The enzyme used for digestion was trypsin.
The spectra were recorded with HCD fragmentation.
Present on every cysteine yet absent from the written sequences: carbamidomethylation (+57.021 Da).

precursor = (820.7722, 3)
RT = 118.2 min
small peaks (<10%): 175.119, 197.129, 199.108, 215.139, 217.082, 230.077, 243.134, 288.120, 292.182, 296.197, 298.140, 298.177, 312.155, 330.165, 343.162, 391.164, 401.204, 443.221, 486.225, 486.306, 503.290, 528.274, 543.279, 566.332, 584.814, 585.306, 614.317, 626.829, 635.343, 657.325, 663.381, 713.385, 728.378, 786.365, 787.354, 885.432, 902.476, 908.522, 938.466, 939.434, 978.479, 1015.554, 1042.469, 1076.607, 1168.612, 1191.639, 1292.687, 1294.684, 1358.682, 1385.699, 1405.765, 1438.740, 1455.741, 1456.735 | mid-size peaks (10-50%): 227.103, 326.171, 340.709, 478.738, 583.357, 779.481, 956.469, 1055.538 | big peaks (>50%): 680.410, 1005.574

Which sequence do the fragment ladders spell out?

The precursor is at m/z 820.7722, its charge is 3+, and its neutral mass is 2459.295 Da.

Reading from the C-terminal end, the y series starts at water plus a proton (19.018):
y1 175.119: +156.101 = R
y? 486.306: +311.187 = an unread stretch
y? 583.357: +97.051 = P
y? 680.410: +97.053 = P
y? 779.481: +99.071 = V
y? 908.522: +129.041 = E
y? 1005.574: +97.052 = P
y? 1076.607: +71.033 = A
y? 1191.639: +115.032 = D
y? 1292.687: +101.048 = T
y? 1405.765: +113.078 = L/I
Subtracting the last y ion from MH+: 1054.54 = an unread stretch

b series, read from the N-terminus, starting from a proton (1.007):
b2 230.077: +229.070 = a gap that fits D + N (order open)
b3 343.162: +113.085 = L/I
b5 528.274: +185.112 = a gap that fits G + K (order open)
b6 657.325: +129.051 = E
b7 786.365: +129.040 = E
b8 885.432: +99.067 = V
b9 956.469: +71.037 = A
b10 1055.538: +99.069 = V
b? 1455.741: +400.203 = an unread stretch

What the steps support is [gap 229.070]L[gap 185.112]EEVAVLTDAPEVPP[gap 311.187]R; they leave the rest open. Mass does not tell L from I, so L stands for either.

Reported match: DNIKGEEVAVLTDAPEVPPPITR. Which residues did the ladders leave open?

229.070 = DN (calculated 229.070)
185.112 = KG (calculated 185.116)
311.187 = PIT (calculated 311.185)
Peptide mass: 2459.291 Da (calculated).

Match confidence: almost certain
Matched peaks: 175.119 [y(1)], 197.129 [int. VP], 199.108 [int. PE-CO], 215.139 [int. LT], 217.082 [int. TD], 227.103 [int. PE], 230.077 [b(2)], 288.120 [int. TDA], 292.182 [y(5)²⁺], 298.140 [int. APE], 312.155 [int. LTD-H2O], 326.171 [int. PEV], 330.165 [int. LTD], 340.709 [y(6)²⁺], 343.162 [b(3)], 401.204 [int. LTDA], 443.221 [b(8)²⁺], 478.738 [b(9)²⁺], 486.306 [y(4)], 503.290 [y(9)²⁺], 528.274 [b(5)], 566.332 [y(5)-NH3], 583.357 [y(5)], 584.814 [b(11)²⁺], 626.829 [b(12)-NH3²⁺], 635.343 [b(12)²⁺], 657.325 [b(6)], 663.381 [y(6)-NH3], 680.410 [y(6)], 728.378 [b(14)²⁺], 779.481 [y(7)], 786.365 [b(7)], 885.432 [b(8)], 908.522 [y(8)], 938.466 [b(9)-H2O], 956.469 [b(9)], 1005.574 [y(9)], 1055.538 [b(10)], 1076.607 [y(10)], 1191.639 [y(11)], 1292.687 [y(12)], 1405.765 [y(13)], 1455.741 [b(14)], 1456.735 [b(14) 13C]